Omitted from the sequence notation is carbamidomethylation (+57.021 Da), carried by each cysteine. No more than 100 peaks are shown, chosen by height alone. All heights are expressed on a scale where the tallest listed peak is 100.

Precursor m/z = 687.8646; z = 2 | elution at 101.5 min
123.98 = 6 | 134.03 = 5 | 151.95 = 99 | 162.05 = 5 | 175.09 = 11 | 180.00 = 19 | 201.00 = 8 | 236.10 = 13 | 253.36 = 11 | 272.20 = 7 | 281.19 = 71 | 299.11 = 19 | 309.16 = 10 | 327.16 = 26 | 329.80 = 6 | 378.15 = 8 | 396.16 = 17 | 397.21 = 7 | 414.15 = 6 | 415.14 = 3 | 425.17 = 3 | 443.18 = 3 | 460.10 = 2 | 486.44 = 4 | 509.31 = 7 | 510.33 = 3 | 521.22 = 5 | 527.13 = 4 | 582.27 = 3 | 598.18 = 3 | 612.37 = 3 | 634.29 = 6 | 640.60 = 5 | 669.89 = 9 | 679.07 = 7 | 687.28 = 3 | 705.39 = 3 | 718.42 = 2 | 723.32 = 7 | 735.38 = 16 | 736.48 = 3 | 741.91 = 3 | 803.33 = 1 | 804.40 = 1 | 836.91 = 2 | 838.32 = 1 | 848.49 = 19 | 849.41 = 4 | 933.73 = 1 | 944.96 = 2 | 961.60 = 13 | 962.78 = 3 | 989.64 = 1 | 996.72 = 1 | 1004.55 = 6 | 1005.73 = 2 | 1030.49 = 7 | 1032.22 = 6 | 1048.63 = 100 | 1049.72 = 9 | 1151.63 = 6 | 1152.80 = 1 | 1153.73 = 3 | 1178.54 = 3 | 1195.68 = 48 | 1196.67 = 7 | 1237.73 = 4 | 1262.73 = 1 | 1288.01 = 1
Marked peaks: y1 +R (175.09); y4 +MTN (521.22); y5 +I (634.29); y6 +T (735.38); y7 +L (848.49); y8 +L (961.60); y9 +S (1048.63); y10 +F (1195.68); b1 +(ac)-H (180.00); b2 +F (327.16); b3 +S (414.15); y2-NH3 (272.20); y6-NH3 (718.42); y10-NH3 (1178.54); b2-H2O (309.16); b3-H2O (396.16); b4-H2O (509.31); b6-H2O (723.32); a1 (151.95); a2 (299.11); a5 (612.37); precursor-H2O^2 (679.07); y6+i (736.48); y7+i (849.41); y8+i (962.78); y9+i (1049.72); y10+i (1196.67)
Sequence: (ac)-HFSLLTIMTNR
Chance of being right: 85%
Other possibilities: anything else [15%]
Modifications: acetylation on the N-terminus
Molecular formula: C61H99N17O17S
Monoisotopic mass: 1373.7126 Da
Mass error: +1.5 ppm
Protein: Vitamin D-binding protein (GC, Q3MHN5)
Location: 208-218
Taxon: Bos taurus
Stretches of unproven order: M8-N10

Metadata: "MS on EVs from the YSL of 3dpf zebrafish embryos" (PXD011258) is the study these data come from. Organism: Danio rerio. Enzyme used for proteolysis: trypsin. MS instrument: LTQ Orbitrap | fragmentation: HCD. Fragment masses are of low resolution, good to about 0.5 m/z.